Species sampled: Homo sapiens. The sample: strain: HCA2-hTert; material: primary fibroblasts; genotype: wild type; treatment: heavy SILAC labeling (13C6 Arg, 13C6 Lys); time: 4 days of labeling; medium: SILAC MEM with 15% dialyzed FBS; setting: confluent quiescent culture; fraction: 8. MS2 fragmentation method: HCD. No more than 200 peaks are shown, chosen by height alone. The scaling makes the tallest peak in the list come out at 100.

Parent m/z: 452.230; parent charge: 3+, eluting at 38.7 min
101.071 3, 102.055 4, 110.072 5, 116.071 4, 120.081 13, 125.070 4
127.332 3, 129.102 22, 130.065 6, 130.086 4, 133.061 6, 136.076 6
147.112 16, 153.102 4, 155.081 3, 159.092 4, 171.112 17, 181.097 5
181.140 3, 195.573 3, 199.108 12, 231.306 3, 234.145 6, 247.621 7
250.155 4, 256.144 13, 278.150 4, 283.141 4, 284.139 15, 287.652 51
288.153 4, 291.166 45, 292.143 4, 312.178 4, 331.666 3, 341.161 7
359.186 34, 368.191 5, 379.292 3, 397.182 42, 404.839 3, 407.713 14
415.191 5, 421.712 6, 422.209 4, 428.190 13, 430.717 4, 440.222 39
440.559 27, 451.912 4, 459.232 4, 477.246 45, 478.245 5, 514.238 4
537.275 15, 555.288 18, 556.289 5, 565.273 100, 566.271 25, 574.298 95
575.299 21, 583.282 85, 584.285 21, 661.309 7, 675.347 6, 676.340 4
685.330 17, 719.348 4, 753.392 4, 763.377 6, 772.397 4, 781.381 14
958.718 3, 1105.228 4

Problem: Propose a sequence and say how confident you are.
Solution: EERPAPTPWGSK
Estimated probability: 99%

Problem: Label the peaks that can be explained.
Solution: 102.055: a1, 129.102: y1-18, 130.086: y1-17, 147.112: y1, 159.092: Imm-W, 171.112: internal-PT-28, 181.097: internal-PT-18, 199.108: internal-PT, 234.145: y2, 247.621: b4-18^2+, 256.144: internal-PW-28, 283.141: b5-18^2+, 284.139: internal-PW, 287.652: y5^2+, 288.153: y5^2+ isotope, 291.166: y3, 292.143: b5^2+, 331.666: b6-18^2+, 341.161: internal-PWG, 397.182: b3-18, 415.191: b3, 428.190: internal-PWGS, 430.717: b8-18^2+, 459.232: y4-18, 477.246: y4, 555.288: a5, 556.289: a5 isotope, 565.273: b5-18, 566.271: b5-18 isotope, 574.298: y5, 575.299: y5 isotope, 583.282: b5, 584.285: b5 isotope, 675.347: y6, 753.392: a7, 763.377: b7-18, 772.397: y7, 781.381: b7